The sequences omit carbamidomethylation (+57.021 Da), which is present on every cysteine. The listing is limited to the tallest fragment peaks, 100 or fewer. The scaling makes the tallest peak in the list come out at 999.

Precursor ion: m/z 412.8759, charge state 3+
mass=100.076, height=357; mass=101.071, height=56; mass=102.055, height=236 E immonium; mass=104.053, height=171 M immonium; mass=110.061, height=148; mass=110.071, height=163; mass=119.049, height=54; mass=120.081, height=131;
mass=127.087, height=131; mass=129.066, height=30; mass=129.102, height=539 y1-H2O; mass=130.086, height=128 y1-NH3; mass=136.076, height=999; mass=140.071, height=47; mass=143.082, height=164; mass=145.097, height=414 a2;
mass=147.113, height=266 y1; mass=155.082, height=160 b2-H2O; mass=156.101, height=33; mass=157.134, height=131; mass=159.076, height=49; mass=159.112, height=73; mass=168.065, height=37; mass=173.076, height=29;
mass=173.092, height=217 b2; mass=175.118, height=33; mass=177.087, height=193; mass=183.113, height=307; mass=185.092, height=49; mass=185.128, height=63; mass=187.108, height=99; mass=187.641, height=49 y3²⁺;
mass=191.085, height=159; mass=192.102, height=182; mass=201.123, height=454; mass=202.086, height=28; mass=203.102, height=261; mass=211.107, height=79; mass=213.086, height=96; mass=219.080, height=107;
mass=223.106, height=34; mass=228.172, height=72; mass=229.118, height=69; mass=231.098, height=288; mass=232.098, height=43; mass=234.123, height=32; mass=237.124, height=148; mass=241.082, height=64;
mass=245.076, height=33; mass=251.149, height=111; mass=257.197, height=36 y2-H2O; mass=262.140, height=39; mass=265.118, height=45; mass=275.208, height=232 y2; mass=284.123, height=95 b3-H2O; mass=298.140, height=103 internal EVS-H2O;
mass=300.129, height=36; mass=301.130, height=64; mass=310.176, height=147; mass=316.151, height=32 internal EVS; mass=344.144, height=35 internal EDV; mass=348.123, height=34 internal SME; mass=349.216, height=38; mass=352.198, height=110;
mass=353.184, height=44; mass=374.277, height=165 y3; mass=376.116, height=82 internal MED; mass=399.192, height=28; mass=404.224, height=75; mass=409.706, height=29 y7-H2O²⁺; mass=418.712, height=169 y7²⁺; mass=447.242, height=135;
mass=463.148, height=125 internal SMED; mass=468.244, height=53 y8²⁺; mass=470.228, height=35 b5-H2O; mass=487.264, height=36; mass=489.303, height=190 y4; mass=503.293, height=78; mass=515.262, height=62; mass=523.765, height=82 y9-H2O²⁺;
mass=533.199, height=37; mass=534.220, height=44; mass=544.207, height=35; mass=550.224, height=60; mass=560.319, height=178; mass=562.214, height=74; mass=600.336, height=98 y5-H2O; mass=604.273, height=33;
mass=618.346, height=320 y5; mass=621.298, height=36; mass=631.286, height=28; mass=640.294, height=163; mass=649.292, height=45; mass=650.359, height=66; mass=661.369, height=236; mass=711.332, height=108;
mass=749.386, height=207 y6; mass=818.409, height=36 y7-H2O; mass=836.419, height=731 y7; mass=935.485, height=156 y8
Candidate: ATEVSMEDVKK
How sure: near certain, 99%
Mods: none; Formula: C51H89N13O20S; Calculated mass: 1235.6068 Da; Precursor error: -0.7 ppm; Explained intensity: 40%; Bond coverage: 9 of 10; Neutral mass: 1235.606 Da; Order taken from the database: A1-T2

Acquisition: Peptides were produced with trypsin as the protease. Instrument: Q Exactive (fragmentation by HCD).